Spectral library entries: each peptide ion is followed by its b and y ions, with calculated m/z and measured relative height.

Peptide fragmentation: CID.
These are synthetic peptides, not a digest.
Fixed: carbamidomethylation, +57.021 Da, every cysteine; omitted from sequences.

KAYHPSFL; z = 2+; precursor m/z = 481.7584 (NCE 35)
[279.17, 140] <y2>
[342.68, 20] <b6^2>
[363.20, 20] <b3>
[366.20, 10] <y3>
[416.21, 999] <b7^2>
[417.71, 30] <y7^2>
[463.26, 509] <y4>
[500.26, 400] <b4>
[597.31, 10] <b5>
[600.31, 30] <y5>
[684.35, 100] <b6>
[763.38, 30] <y6>
[831.41, 50] <b7>
[834.41, 90] <y7>

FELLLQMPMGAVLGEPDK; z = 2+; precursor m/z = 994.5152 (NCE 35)
[359.19, 80] <y3>
[390.20, 70] <b3>
[503.29, 70] <b4>
[545.26, 60] <y5>
[616.37, 80] <b5>
[658.34, 90] <y6>
[743.38, 10] <y14^2>
[744.43, 120] <b6>
[757.41, 50] <y7>
[799.92, 40] <y15^2>
[828.45, 20] <y8>
[856.46, 40] <y16^2>
[875.47, 330] <b7>
[885.47, 50] <y9>
[1016.51, 20] <y10>
[1103.56, 30] <b9>
[1113.56, 999] <y11>
[1231.62, 30] <b11>
[1244.60, 490] <y12>
[1330.69, 70] <b12>
[1372.66, 360] <y13>
[1443.77, 80] <b13>
[1485.74, 180] <y14>
[1500.80, 30] <b14>
[1598.83, 20] <y15>
[1629.84, 230] <b15>

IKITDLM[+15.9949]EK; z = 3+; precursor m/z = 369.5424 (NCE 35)
[147.11, 37] <y1>
[212.10, 25] <y3^2>
[228.66, 62] <b4^2>
[242.19, 87] <b2>
[268.64, 262] <y4^2>
[276.16, 112] <y2>
[286.18, 287] <b5^2>
[326.15, 112] <y5^2>
[342.72, 225] <b6^2>
[355.27, 125] <b3>
[416.24, 50] <b7^2>
[423.19, 562] <y3>
[433.22, 212] <y7^2>
[456.32, 62] <b4>
[480.76, 37] <b8^2>
[497.27, 999] <y8^2>
[536.27, 275] <y4>
[571.34, 225] <b5>
[651.30, 100] <y5>
[684.43, 25] <b6>
[752.35, 25] <y6>

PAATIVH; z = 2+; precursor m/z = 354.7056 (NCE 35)
[156.08, 579] <y1>
[169.10, 410] <b2>
[240.13, 150] <b3>
[255.15, 80] <y2>
[306.18, 30] <y6^2>
[341.18, 60] <b4>
[368.23, 40] <y3>
[454.27, 170] <b5>
[469.28, 150] <y4>
[540.31, 999] <y5>
[553.33, 250] <b6>
[611.35, 370] <y6>

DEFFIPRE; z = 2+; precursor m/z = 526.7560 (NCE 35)
[245.08, 390] <b2>
[304.16, 30] <y2>
[392.15, 579] <b3>
[401.21, 999] <y3>
[404.72, 290] <y6^2>
[453.23, 50] <b7^2>
[469.24, 30] <y7^2>
[514.30, 539] <y4>
[539.21, 270] <b4>
[652.30, 619] <b5>
[661.37, 569] <y5>
[749.35, 20] <b6>
[808.44, 430] <y6>
[905.45, 30] <b7>

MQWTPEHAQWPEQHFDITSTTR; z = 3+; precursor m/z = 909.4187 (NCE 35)
[260.11, 10] <b2>
[276.17, 10] <y2>
[446.19, 50] <b3>
[464.25, 40] <y4>
[539.27, 60] <y9^2>
[547.23, 70] <b4>
[565.29, 80] <y5>
[603.30, 20] <y10^2>
[644.29, 20] <b5>
[648.28, 20] <b10^2>
[667.82, 30] <y11^2>
[678.38, 110] <y6>
[696.81, 20] <b11^2>
[716.35, 300] <y12^2>
[761.33, 70] <b12^2>
[773.33, 20] <b6>
[793.41, 130] <y7>
[809.39, 160] <y13^2>
[825.36, 60] <b13^2>
[873.42, 70] <y14^2>
[893.89, 80] <b14^2>
[940.47, 150] <y8>
[967.43, 50] <b15^2>
[977.46, 140] <y16^2>
[981.42, 30] <b8>
[1024.94, 90] <b16^2>
[1041.98, 30] <y17^2>
[1077.53, 130] <y9>
[1081.48, 110] <b17^2>
[1090.51, 999] <y18^2>
[1109.48, 90] <b9>
[1132.00, 60] <b18^2>
[1141.04, 270] <y19^2>
[1205.59, 50] <y10>
[1226.04, 30] <b20^2>
[1234.07, 599] <y20^2>
[1276.57, 50] <b21^2>
[1295.56, 160] <b10>
[1334.63, 20] <y11>
[1431.69, 140] <y12>
[1521.66, 40] <b12>
[1617.77, 40] <y13>
[1649.72, 20] <b13>
[1816.86, 10] <y15>

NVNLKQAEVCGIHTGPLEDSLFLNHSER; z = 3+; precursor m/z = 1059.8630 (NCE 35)
[328.16, 73] <b3>
[349.20, 18] <b6^2>
[384.72, 18] <b7^2>
[391.19, 18] <y3>
[441.25, 91] <b4>
[498.78, 36] <b9^2>
[508.27, 36] <y8^2>
[528.25, 73] <y4>
[551.79, 18] <y9^2>
[569.34, 54] <b5>
[609.30, 291] <y10^2>
[642.30, 127] <y5>
[663.85, 164] <b12^2>
[673.82, 36] <y11^2>
[697.40, 145] <b6>
[730.36, 73] <y12^2>
[732.37, 182] <b13^2>
[755.38, 254] <y6>
[768.44, 109] <b7>
[778.89, 145] <y13^2>
[782.90, 164] <b14^2>
[807.40, 182] <y14^2>
[811.41, 254] <b15^2>
[857.92, 182] <y15^2>
[897.48, 54] <b8>
[902.45, 381] <y7>
[916.48, 145] <b17^2>
[926.45, 472] <y16^2>
[981.00, 218] <b18^2>
[982.99, 381] <y17^2>
[996.55, 309] <b9>
[1011.51, 490] <y18^2>
[1015.53, 309] <y8>
[1038.51, 999] <b19^2>
[1082.03, 73] <b20^2>
[1091.52, 581] <y19^2>
[1102.56, 527] <y9>
[1138.57, 109] <b21^2>
[1141.06, 145] <y20^2>
[1156.58, 164] <b10>
[1205.58, 472] <y21^2>
[1212.10, 54] <b22^2>
[1213.60, 36] <b11>
[1217.59, 272] <y10>
[1241.09, 545] <y22^2>
[1268.65, 145] <b23^2>
[1305.12, 490] <y23^2>
[1325.67, 218] <b24^2>
[1326.68, 218] <b12>
[1346.63, 91] <y11>
[1369.17, 781] <y24^2>
[1394.20, 218] <b25^2>
[1425.71, 164] <y25^2>
[1437.71, 36] <b26^2>
[1459.72, 200] <y12>
[1463.74, 726] <b13>
[1482.74, 272] <y26^2>
[1502.24, 127] <b27^2>
[1532.27, 36] <y27^2>
[1556.77, 236] <y13>
[1564.79, 54] <b14>
[1613.79, 509] <y14>
[1621.81, 18] <b15>
[1714.84, 200] <y15>
[1831.95, 36] <b17>
[1851.90, 54] <y16>

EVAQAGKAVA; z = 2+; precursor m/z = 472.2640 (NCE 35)
[189.12, 30] <y2>
[223.14, 20] <y5^2>
[229.12, 30] <b2>
[260.16, 40] <y3>
[300.16, 20] <b3>
[322.69, 30] <y7^2>
[342.69, 20] <b7^2>
[358.21, 20] <y8^2>
[378.21, 260] <b8^2>
[388.26, 30] <y4>
[407.74, 30] <y9^2>
[428.21, 999] <b4>
[445.28, 90] <y5>
[499.25, 30] <b5>
[516.31, 60] <y6>
[644.37, 60] <y7>
[684.37, 10] <b7>
[715.41, 40] <y8>
[755.40, 240] <b8>
[854.47, 40] <b9>

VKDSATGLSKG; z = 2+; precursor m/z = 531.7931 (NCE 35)
[204.13, 20] <y2>
[228.17, 110] <b2>
[291.17, 60] <y3>
[343.20, 80] <b3>
[430.23, 50] <b4>
[461.27, 70] <y5>
[482.26, 380] <y10^2>
[494.28, 120] <b10^2>
[501.27, 50] <b5>
[562.32, 110] <y6>
[602.31, 30] <b6>
[633.36, 80] <y7>
[659.34, 10] <b7>
[720.39, 230] <y8>
[772.42, 110] <b8>
[835.42, 999] <y9>
[859.45, 130] <b9>

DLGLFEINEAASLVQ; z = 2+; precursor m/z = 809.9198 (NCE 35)
[246.14, 100] <y2>
[359.23, 50] <y3>
[399.22, 75] <b4>
[446.26, 225] <y4>
[517.30, 100] <y5>
[588.34, 125] <y6>
[675.33, 999] <b6>
[717.38, 250] <y7>
[788.42, 974] <b7>
[831.42, 225] <y8>
[944.50, 100] <y9>
[1031.50, 50] <b9>
[1073.55, 175] <y10>
[1102.54, 100] <b10>
[1173.58, 750] <b11>
[1220.62, 25] <y11>
[1260.61, 200] <b12>
[1373.69, 175] <b13>
[1472.76, 850] <b14>

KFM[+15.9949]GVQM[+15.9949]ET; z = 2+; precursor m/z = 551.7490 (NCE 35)
[249.11, 80] <y2>
[276.17, 80] <b2>
[396.14, 280] <y3>
[423.21, 240] <b3>
[427.70, 160] <b7^2>
[480.23, 80] <b4>
[492.22, 999] <b8^2>
[524.20, 679] <y4>
[579.30, 879] <b5>
[680.29, 200] <y6>
[707.35, 360] <b6>
[827.33, 80] <y7>
[854.39, 360] <b7>
[983.43, 200] <b8>

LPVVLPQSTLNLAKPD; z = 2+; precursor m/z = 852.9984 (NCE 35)
[310.21, 30] <b3>
[359.19, 50] <y3>
[409.28, 210] <b4>
[430.23, 30] <y4>
[522.36, 240] <b5>
[543.31, 20] <y5>
[592.32, 40] <y11^2>
[619.42, 10] <b6>
[648.86, 30] <y12^2>
[657.36, 30] <y6>
[737.95, 30] <b14^2>
[747.48, 30] <b7>
[770.44, 30] <y7>
[786.48, 60] <b15^2>
[796.46, 90] <y15^2>
[834.51, 110] <b8>
[871.49, 30] <y8>
[935.56, 30] <b9>
[958.52, 40] <y9>
[1048.64, 60] <b10>
[1086.58, 10] <y10>
[1162.68, 60] <b11>
[1183.63, 999] <y11>
[1275.77, 80] <b12>
[1296.72, 170] <y12>
[1346.80, 290] <b13>
[1395.78, 80] <y13>
[1474.90, 140] <b14>
[1494.85, 20] <y14>